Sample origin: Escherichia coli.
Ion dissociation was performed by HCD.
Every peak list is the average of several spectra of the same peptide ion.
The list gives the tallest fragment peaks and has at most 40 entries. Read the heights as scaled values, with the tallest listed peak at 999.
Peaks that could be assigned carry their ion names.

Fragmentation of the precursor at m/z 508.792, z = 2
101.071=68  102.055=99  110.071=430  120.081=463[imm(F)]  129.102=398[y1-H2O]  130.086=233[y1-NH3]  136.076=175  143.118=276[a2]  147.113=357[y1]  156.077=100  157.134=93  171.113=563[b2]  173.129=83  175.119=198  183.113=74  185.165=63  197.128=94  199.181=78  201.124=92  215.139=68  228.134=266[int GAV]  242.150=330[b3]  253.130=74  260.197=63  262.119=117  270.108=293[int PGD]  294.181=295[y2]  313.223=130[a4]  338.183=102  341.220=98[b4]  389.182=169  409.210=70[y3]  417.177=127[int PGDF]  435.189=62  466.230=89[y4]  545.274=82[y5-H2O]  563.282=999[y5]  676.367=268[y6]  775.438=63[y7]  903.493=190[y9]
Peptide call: IGAVLPGDFK - 99%
Modifications: none
Source protein: Phenylalanine--tRNA ligase beta subunit (pheT, P07395)
Taxon: Escherichia coli